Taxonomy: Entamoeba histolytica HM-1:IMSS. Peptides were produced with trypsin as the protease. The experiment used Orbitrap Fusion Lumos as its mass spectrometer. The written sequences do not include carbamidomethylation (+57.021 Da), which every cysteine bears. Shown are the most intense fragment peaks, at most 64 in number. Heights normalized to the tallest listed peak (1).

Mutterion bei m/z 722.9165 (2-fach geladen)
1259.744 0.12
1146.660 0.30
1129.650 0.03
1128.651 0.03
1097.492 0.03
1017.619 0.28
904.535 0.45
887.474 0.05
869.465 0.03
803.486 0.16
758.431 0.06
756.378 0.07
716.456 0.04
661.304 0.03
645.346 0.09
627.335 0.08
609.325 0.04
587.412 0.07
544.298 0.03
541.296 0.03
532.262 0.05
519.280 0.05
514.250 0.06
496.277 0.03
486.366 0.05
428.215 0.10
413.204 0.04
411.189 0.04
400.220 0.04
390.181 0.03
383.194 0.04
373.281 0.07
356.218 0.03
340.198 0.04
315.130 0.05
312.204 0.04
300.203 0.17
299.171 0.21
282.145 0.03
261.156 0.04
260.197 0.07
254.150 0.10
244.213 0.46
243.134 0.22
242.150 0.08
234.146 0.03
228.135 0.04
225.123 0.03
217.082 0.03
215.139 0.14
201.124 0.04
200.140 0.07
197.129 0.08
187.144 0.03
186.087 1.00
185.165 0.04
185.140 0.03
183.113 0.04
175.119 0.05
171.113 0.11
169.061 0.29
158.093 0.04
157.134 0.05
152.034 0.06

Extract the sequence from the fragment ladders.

The neutral mass of the precursor (m/z 722.9165, 2+) is 1443.818 Da.

Reading from the C-terminal end, the y series starts at water plus a proton (19.018):
y2 260.197: +241.179 = a gap (could be K + L/I, in either order)
y3 373.281: +113.084 = L/I
y4 486.366: +113.085 = L/I
y5 587.412: +101.046 = T
y6 716.456: +129.044 = E
y7 803.486: +87.030 = S
y8 904.535: +101.049 = T
y9 1017.619: +113.084 = L/I
y10 1146.660: +129.041 = E
y11 1259.744: +113.084 = L/I
The gap from the last y ion to the whole peptide (MH+) is 185.08, which corresponds to a gap (could be A + N, or G + Q, in either order)

The b series is read from the N-terminus and starts from a proton (1.007):
b2 186.087: +185.080 = a gap (could be A + N, or G + Q, in either order)
b3 299.171: +113.084 = L/I
b4 428.215: +129.044 = E
b5 541.296: +113.081 = L/I

Putting the steps together: (185.080 Da)LELTSETLL(241.179 Da). This is not a full sequence. Read L as L or I.

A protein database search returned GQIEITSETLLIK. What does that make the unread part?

- GQ: calculated 185.080, observed 185.080
- IK: calculated 241.179, observed 241.179
The peptide's calculated mass is 1443.818 Da.

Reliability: 0.99
Fragment matches: 158.09 [a2]; 169.06 [b2-NH3]; 186.09 [b2]; 187.14 [internal IT-CO]; 197.13 [internal IT-H2O]; 215.14 [internal IT]; 217.08 [internal SE]; 225.12 [internal IE-H2O]; 242.15 [internal QI]; 243.13 [internal IE]; 260.20 [y2]; 282.15 [b3-NH3]; 299.17 [b3]; 356.22 [internal IEI]; 373.28 [y3]; 400.22 [a4]; 411.19 [b4-NH3]; 428.22 [b4]; 486.37 [y4]; 541.30 [b5]; 587.41 [y5]; 716.46 [y6]; 803.49 [y7]; 904.54 [y8]; 1017.62 [y9]; 1128.65 [y10-H2O]; 1129.65 [y10-H2O M+1]; 1146.66 [y10]; 1259.74 [y11]